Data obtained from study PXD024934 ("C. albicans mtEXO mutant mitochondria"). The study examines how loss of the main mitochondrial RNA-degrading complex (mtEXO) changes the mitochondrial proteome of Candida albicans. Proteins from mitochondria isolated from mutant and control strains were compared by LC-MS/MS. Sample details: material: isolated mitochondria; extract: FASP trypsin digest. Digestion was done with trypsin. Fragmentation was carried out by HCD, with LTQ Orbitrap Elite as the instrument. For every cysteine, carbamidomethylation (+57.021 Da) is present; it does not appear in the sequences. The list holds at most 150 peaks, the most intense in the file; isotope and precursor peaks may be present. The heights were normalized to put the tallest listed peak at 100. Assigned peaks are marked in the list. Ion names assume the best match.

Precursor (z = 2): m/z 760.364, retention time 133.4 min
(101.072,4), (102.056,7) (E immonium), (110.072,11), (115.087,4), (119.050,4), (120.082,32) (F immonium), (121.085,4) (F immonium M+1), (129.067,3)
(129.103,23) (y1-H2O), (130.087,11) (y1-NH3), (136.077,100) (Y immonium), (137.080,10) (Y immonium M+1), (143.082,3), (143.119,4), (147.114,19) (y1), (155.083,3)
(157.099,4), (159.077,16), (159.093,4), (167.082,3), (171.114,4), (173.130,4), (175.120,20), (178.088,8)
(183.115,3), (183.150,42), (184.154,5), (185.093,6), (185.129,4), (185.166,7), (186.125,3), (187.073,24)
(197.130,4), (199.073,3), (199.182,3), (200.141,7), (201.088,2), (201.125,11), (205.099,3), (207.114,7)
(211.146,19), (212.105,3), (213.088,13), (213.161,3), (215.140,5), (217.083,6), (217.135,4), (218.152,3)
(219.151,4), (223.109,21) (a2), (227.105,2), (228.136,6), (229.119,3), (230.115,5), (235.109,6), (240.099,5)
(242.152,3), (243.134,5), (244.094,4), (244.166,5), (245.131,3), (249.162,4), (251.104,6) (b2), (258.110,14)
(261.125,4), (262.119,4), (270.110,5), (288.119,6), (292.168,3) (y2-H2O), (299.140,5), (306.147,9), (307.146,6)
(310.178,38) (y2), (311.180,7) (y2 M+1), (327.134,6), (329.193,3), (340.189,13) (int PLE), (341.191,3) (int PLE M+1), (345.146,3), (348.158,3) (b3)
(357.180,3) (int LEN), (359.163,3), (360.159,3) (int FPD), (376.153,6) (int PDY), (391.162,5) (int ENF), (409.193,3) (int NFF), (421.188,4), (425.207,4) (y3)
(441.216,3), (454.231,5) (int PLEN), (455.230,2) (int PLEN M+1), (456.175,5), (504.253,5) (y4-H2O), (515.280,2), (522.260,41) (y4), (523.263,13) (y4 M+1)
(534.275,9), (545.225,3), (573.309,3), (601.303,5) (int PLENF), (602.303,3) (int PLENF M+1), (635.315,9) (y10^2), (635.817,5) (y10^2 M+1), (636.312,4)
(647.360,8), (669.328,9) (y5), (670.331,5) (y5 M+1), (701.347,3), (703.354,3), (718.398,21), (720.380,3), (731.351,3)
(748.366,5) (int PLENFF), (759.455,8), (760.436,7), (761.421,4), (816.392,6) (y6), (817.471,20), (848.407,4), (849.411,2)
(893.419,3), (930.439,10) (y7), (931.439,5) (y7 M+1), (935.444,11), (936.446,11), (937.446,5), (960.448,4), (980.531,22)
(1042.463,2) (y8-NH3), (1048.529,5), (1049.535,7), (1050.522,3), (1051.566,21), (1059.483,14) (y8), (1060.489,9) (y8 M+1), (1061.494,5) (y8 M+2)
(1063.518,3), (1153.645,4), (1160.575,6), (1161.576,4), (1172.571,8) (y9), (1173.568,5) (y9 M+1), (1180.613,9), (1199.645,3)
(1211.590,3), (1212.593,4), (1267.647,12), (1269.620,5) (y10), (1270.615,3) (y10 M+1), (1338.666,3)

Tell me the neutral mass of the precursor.
Result 1518.713 Da; calc: (m/z − 1.00728) × 2.

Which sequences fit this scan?
YSPLENFFPDYK
Probability: 99%
Lower-ranked matches: n/a

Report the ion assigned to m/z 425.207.
That peak, m/z 425.207, is y3: the last 3 residues (DYK), charge 1+.

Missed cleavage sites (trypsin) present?
No missed cleavages.

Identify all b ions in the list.
b2 and b3.

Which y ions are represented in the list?
y1, y2, y3, y4, y5, y6, y7, y8, y9 and y10.